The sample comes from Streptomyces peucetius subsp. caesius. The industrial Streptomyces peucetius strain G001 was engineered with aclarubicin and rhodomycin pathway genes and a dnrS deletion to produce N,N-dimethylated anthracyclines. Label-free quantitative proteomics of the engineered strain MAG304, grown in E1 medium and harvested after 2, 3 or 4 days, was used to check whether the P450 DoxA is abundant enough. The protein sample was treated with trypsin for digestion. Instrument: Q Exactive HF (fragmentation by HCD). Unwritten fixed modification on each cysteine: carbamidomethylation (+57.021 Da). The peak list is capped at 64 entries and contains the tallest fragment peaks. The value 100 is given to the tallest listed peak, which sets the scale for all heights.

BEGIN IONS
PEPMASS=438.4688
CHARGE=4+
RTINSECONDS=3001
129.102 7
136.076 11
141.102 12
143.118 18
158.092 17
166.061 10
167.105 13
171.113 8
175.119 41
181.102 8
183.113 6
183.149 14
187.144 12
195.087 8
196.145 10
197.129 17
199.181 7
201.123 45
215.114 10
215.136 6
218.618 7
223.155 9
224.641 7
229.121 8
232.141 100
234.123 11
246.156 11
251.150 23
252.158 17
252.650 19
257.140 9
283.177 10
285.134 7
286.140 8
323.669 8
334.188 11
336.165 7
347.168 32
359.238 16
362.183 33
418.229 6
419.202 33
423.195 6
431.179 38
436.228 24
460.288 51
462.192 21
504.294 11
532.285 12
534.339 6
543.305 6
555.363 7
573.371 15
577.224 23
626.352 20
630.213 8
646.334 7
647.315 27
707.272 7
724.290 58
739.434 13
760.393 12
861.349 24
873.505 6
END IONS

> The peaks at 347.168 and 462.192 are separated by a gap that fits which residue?
The gap is 115.024, which matches aspartate (D), residue mass 115.027.

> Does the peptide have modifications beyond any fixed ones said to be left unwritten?
Modifications to report: none.

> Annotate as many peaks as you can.
175.119	y1
232.141	y2
347.168	y3
462.192	y4
577.224	y5
724.290	y6
861.349	y7
431.179	y7^2+
436.228	b4
218.618	b4^2+
158.092	y1-NH3
215.114	y2-NH3
362.183	b3-NH3
181.102	b3-H2O^2+
419.202	b4-NH3
532.285	b5-NH3
646.334	b6-H2O
647.315	b6-NH3
323.669	b6-H2O^2+
760.393	b7-NH3
143.118	GI-CO internal
171.113	GI internal
195.087	HG internal
201.123	ID-CO internal
223.155	IH-CO internal
229.121	ID internal
251.150	IH internal
257.140	HF-CO internal
285.134	HF internal
286.140	GID internal
423.195	HGID internal

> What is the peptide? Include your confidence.
QIHGIDLLHFDDDGR
Conf.: confident